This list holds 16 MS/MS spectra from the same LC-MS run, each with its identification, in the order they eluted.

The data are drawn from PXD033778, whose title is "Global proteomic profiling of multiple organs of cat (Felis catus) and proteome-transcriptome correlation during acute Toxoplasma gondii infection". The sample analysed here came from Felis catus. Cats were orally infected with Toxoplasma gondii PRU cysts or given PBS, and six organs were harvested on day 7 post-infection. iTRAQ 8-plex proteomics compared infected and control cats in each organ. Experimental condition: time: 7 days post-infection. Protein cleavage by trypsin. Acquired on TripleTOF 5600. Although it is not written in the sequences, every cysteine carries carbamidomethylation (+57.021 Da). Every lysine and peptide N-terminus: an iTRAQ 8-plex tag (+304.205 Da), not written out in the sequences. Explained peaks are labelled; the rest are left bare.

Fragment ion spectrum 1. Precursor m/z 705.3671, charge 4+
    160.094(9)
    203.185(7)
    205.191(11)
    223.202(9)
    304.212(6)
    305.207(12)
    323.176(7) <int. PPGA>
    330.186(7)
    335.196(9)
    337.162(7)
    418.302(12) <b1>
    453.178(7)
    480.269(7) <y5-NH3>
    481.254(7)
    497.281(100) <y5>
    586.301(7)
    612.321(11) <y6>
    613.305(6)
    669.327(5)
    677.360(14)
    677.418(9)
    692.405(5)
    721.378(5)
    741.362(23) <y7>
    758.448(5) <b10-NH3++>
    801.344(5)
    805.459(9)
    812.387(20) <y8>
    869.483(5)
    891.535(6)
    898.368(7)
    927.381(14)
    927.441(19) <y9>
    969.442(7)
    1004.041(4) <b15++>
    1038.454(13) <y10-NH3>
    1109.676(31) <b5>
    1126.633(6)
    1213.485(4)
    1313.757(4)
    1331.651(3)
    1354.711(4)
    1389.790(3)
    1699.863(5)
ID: LSGDKPPGATGSSQDAEDPAGPR
Posterior probability: 0.90
Modified residues: only the fixed ones; Monoisotopic mass: 2817.4354 Da; Explained intensity: 53%; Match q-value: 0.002

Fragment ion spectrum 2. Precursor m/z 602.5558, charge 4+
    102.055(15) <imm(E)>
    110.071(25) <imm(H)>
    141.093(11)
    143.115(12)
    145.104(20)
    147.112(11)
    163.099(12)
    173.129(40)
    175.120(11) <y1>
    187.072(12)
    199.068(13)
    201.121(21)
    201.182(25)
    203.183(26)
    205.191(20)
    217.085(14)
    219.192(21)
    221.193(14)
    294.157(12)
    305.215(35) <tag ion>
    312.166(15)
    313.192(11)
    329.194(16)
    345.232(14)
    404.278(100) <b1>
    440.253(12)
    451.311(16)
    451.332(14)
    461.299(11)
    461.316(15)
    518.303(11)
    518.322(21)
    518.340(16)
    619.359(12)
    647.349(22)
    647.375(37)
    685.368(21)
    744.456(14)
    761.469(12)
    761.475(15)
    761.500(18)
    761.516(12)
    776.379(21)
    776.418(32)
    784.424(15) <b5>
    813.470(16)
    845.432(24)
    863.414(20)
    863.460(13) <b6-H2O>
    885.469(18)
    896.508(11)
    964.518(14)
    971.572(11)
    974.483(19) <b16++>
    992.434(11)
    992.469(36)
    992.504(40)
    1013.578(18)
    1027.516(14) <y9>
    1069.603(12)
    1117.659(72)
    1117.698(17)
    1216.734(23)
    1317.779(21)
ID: VAHDGPAAEVEPDHAFDGLR
Posterior probability: 0.90
Modified residues: only the fixed ones; Monoisotopic mass: 2406.1871 Da; Explained intensity: 19%; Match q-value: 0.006
Likely also present: VGGEESEVTVGGLEPGRK/4 at m/z 602.83, with b3 518.322, y4 761.500, y9 1216.734, y10 1317.779

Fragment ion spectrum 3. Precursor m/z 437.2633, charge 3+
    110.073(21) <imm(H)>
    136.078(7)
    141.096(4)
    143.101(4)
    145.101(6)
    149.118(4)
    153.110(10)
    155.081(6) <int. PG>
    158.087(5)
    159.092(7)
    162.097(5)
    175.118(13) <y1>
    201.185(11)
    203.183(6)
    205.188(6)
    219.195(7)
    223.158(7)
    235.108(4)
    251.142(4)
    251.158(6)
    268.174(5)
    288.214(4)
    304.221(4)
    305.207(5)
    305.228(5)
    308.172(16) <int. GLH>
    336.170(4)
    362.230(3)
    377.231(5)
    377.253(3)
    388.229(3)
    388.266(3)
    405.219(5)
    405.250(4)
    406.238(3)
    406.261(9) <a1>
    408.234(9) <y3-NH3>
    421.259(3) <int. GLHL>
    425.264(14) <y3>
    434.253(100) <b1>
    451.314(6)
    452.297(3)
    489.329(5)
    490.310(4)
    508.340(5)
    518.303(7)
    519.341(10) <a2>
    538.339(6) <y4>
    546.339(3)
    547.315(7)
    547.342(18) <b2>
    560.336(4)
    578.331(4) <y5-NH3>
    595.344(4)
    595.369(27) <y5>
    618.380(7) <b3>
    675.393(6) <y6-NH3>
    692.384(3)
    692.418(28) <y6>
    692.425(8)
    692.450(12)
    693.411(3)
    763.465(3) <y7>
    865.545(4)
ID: ELAPGLHLR
Posterior probability: 0.99
Modified residues: only the fixed ones; Monoisotopic mass: 1308.7821 Da; Explained intensity: 56%; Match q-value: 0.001

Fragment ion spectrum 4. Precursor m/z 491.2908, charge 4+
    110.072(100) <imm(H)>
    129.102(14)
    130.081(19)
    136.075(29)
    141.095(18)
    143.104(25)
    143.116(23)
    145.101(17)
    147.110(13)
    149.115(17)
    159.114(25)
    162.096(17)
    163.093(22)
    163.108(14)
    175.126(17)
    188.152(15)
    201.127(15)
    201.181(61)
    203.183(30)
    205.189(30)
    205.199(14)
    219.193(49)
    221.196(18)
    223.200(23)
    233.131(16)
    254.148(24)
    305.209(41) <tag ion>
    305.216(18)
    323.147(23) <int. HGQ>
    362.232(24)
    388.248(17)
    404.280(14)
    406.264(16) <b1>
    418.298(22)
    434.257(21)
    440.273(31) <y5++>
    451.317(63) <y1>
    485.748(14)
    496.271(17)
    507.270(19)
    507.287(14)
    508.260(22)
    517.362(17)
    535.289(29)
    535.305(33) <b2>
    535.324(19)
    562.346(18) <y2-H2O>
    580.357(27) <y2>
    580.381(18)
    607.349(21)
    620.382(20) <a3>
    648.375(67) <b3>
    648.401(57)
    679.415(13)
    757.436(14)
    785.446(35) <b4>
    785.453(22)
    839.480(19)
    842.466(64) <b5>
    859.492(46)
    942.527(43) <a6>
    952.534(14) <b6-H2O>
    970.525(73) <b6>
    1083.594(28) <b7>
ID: TELHGQLISVEK
Posterior probability: 0.99
Modified residues: only the fixed ones; Monoisotopic mass: 1961.1407 Da; Explained intensity: 40%; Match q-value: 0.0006

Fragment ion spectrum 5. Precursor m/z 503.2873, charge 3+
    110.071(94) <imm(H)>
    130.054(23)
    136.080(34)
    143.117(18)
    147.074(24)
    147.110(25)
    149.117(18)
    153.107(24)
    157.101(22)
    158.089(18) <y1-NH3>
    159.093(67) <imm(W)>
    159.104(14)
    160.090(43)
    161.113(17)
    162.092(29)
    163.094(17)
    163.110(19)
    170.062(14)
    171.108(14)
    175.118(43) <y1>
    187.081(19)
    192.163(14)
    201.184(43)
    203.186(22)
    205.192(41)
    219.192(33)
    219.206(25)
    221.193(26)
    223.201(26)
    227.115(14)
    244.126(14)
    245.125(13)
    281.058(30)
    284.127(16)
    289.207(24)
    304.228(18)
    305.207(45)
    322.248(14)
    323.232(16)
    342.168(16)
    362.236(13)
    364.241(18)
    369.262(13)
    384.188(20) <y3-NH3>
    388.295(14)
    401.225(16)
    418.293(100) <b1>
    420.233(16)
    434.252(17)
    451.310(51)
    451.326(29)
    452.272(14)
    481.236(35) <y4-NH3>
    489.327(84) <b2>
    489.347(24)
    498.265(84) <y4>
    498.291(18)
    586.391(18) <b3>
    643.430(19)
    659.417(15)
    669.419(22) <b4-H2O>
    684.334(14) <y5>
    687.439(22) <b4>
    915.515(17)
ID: LAPTHWPPER
Posterior probability: 0.90
Modified residues: only the fixed ones; Monoisotopic mass: 1506.8250 Da; Explained intensity: 36%; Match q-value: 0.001

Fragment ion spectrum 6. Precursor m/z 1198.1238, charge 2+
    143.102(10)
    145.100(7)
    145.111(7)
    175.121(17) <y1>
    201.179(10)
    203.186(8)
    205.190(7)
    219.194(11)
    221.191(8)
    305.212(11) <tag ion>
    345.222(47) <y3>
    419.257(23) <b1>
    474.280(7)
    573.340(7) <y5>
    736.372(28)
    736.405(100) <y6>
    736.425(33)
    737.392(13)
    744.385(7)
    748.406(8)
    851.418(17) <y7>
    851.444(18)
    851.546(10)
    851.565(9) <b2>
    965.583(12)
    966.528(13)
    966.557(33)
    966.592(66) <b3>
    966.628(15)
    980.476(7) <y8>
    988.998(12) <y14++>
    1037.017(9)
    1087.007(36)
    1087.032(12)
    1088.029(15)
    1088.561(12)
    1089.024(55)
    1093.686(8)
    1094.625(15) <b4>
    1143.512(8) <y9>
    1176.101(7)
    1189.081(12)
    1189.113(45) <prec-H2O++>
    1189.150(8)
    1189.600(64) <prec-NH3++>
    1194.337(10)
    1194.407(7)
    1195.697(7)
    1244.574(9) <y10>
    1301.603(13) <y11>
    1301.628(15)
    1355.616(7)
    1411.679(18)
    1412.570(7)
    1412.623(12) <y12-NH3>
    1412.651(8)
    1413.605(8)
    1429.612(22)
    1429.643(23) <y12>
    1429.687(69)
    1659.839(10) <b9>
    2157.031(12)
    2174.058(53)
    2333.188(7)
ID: NKDQGTYEDYVEGLR
Posterior probability: 0.99
Modified residues: only the fixed ones; Monoisotopic mass: 2394.2277 Da; Explained intensity: 43%; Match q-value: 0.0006

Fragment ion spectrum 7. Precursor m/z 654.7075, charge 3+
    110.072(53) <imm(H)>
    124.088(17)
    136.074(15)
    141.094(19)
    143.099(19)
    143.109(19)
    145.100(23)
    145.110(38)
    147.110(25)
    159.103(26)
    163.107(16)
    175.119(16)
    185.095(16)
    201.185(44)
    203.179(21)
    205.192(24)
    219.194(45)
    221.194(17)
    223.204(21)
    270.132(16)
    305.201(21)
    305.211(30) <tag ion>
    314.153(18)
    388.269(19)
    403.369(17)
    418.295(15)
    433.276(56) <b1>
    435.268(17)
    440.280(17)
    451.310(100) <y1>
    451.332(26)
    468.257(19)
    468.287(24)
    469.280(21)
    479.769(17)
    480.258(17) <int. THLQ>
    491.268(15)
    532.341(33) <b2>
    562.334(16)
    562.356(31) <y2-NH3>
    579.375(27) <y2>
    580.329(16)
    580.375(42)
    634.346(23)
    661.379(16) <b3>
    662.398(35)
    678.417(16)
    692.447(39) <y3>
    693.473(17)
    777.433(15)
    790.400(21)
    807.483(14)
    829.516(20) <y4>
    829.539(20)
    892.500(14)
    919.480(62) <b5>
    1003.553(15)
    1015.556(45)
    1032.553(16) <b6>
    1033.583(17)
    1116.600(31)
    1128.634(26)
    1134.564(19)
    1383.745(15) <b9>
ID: QVEEELTHLQK
Posterior probability: 0.99
Modified residues: only the fixed ones; Monoisotopic mass: 1961.1043 Da; Explained intensity: 32%; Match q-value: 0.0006

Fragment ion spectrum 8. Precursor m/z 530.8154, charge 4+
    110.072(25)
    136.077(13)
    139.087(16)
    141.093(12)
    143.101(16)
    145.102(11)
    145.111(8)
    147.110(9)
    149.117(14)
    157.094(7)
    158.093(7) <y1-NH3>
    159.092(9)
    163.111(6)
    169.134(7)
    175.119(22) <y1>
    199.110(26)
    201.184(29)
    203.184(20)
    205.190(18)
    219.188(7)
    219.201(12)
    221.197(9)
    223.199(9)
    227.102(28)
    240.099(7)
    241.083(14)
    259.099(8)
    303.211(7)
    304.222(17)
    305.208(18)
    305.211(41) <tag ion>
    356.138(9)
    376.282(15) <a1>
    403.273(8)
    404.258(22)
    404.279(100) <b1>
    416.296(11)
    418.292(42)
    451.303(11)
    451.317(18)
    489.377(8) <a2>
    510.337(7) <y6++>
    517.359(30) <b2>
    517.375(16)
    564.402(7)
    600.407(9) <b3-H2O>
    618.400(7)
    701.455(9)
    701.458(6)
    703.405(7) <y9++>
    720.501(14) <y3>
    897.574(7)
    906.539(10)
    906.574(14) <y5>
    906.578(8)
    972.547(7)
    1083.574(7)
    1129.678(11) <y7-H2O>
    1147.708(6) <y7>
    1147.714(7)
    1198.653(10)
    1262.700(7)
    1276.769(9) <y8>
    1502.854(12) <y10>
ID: VLTPEEQLADKLR
Posterior probability: 0.99
Modified residues: only the fixed ones; Monoisotopic mass: 2119.2462 Da; Explained intensity: 34%; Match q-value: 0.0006

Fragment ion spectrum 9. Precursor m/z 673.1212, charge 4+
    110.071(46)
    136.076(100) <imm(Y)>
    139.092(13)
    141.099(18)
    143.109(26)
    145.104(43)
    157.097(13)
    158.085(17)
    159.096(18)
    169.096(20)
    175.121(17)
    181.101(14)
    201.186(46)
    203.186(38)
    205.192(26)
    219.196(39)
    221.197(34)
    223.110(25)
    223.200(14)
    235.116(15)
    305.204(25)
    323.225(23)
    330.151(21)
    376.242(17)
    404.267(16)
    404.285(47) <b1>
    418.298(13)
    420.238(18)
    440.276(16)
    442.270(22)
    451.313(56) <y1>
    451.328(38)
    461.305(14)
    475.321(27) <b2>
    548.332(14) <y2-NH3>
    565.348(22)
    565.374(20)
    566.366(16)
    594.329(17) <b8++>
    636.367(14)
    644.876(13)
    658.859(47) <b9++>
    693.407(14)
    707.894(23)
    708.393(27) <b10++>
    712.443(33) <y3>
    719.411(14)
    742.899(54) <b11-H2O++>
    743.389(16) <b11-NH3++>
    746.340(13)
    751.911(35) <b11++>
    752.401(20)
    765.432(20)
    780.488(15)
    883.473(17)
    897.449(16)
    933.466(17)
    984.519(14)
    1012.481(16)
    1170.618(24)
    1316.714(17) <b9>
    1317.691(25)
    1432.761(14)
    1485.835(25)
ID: VAQGIREEEVSYQLAFNK
Posterior probability: 0.90
Modified residues: only the fixed ones; Monoisotopic mass: 2688.4696 Da; Explained intensity: 31%; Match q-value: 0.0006

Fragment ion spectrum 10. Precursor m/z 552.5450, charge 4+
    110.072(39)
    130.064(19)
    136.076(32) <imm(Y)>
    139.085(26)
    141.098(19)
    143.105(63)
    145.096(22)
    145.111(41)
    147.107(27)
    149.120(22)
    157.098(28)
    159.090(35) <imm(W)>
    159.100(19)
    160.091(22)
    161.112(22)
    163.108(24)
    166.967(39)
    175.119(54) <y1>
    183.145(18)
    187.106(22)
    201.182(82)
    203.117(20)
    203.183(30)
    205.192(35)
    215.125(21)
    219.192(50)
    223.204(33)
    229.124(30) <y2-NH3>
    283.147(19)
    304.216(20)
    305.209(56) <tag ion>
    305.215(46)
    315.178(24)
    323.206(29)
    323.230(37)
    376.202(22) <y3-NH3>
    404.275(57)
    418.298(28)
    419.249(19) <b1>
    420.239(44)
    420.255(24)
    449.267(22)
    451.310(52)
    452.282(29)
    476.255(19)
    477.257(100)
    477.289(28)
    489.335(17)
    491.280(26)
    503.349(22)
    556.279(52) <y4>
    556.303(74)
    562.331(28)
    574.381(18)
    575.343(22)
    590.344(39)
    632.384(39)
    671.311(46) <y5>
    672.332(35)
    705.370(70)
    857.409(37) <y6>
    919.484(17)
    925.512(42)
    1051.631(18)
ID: NGIDVDKWDYFAR
Posterior probability: 0.90
Modified residues: only the fixed ones; Monoisotopic mass: 2206.1632 Da; Explained intensity: 18%; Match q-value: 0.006

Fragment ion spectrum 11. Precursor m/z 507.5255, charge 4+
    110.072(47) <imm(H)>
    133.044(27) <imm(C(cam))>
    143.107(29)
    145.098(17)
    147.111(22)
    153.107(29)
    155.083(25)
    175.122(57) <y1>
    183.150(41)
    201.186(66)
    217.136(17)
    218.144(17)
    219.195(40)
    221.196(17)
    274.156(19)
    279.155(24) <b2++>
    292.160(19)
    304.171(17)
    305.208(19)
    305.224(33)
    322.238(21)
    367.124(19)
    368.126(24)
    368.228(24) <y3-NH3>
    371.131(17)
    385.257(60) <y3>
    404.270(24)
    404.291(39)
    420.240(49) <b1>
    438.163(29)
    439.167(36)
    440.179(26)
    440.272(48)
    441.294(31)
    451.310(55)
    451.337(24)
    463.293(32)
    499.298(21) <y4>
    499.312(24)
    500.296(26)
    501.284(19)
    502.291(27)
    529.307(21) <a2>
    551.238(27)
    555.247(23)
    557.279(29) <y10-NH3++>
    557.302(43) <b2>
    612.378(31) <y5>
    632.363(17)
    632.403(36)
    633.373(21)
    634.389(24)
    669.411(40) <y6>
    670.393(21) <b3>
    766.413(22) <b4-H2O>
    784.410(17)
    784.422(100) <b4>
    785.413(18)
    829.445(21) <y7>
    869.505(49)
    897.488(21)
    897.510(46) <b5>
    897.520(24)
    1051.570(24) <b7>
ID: DHINLPGFCGLNPLR
Posterior probability: 0.99
Modified residues: only the fixed ones; Monoisotopic mass: 2026.0725 Da; Explained intensity: 37%; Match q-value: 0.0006

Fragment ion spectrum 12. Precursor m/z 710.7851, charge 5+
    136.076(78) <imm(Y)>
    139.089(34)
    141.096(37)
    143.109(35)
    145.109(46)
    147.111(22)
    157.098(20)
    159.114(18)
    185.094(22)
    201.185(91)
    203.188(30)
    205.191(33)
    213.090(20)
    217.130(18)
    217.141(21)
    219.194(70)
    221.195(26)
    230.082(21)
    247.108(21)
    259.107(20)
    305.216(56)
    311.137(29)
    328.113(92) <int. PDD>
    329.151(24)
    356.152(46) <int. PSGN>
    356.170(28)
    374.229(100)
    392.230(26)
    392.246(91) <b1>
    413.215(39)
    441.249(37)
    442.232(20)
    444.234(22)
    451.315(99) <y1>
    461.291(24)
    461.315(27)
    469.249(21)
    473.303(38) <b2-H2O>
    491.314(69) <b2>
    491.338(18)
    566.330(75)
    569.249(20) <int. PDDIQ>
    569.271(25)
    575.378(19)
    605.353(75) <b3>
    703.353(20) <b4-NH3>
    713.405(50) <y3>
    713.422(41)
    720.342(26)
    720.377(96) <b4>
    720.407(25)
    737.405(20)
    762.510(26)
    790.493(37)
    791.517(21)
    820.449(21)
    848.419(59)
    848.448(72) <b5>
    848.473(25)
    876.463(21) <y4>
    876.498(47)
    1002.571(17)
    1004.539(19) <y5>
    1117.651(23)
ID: SVNDQPSGNLPFLKPDDIQYFDK
Posterior probability: 0.90
Modified residues: only the fixed ones; Monoisotopic mass: 3548.8919 Da; Explained intensity: 36%; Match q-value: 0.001

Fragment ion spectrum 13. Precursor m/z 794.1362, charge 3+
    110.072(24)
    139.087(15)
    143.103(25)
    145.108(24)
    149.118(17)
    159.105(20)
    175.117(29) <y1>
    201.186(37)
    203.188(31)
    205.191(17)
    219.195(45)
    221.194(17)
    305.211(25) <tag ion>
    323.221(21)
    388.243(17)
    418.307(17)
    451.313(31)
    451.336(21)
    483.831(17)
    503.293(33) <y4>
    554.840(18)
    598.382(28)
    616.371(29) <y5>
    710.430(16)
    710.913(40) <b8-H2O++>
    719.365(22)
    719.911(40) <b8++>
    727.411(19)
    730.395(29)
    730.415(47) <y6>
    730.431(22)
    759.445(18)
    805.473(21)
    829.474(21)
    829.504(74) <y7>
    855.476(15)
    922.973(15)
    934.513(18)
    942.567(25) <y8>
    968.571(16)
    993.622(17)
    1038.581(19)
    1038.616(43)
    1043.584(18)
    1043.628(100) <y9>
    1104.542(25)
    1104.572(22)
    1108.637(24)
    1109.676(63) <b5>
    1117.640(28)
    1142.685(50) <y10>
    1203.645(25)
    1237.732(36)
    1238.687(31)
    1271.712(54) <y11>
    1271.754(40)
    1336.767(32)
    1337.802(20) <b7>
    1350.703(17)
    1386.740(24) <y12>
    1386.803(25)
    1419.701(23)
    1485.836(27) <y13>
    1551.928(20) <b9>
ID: TKGVDEVTIVNILTNR
Posterior probability: 0.99
Modified residues: only the fixed ones; Monoisotopic mass: 2379.3947 Da; Explained intensity: 39%; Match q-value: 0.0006

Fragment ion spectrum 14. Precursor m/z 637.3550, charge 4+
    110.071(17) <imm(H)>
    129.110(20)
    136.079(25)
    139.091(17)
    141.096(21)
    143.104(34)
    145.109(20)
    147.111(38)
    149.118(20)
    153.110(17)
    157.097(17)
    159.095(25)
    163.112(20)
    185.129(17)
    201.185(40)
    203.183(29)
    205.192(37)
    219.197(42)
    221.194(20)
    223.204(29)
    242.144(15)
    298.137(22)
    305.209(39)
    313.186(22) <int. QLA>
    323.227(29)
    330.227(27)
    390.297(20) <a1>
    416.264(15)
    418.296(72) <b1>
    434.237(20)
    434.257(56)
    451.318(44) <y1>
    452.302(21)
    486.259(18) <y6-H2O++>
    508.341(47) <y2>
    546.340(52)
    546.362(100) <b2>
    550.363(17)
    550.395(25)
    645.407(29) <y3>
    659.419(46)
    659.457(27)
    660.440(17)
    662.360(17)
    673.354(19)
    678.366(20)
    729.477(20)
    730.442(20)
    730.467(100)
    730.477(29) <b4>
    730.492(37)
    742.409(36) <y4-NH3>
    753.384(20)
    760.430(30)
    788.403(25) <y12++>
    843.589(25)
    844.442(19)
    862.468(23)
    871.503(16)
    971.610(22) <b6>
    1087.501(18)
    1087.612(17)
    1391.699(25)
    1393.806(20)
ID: LQLALQALGSEEETNHGK
Posterior probability: 0.90
Modified residues: only the fixed ones; Monoisotopic mass: 2545.3961 Da; Explained intensity: 26%; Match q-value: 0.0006

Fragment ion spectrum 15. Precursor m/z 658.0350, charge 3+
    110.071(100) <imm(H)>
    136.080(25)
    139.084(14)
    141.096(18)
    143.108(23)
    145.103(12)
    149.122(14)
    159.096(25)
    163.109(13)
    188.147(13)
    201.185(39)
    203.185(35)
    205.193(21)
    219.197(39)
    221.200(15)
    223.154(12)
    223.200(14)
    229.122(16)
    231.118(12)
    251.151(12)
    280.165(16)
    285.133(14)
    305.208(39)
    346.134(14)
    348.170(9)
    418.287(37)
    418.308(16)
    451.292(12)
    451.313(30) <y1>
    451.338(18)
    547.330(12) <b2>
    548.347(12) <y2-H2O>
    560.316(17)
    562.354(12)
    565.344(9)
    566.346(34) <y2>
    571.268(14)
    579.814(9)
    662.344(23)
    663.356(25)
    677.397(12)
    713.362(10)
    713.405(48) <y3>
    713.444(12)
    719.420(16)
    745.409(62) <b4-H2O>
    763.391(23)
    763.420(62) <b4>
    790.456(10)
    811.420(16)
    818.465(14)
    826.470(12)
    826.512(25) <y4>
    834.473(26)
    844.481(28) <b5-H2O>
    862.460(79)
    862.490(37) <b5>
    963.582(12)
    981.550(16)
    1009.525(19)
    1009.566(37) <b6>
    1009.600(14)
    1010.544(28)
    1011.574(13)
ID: IEDTVFHIFDK
Posterior probability: 0.99
Modified residues: only the fixed ones; Monoisotopic mass: 1971.0927 Da; Explained intensity: 33%; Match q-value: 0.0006

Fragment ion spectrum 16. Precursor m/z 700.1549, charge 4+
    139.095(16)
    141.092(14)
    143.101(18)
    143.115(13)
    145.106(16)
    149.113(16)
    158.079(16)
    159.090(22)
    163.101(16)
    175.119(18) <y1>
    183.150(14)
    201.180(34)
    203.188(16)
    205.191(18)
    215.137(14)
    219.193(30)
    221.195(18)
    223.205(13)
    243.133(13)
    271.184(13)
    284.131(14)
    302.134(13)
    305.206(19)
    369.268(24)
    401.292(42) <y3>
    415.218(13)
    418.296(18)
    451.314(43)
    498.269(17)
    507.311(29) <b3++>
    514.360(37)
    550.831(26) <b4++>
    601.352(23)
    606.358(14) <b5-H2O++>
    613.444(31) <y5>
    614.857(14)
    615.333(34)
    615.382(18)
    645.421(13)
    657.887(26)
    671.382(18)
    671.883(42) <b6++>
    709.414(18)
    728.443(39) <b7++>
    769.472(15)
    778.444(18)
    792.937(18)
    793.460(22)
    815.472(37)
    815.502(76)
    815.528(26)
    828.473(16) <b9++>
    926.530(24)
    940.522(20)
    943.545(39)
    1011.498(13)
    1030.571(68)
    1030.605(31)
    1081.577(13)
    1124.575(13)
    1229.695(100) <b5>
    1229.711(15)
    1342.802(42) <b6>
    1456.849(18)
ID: KFESEILEAISQNSVIIIR
Posterior probability: 0.99
Modified residues: only the fixed ones; Monoisotopic mass: 2796.6211 Da; Explained intensity: 26%; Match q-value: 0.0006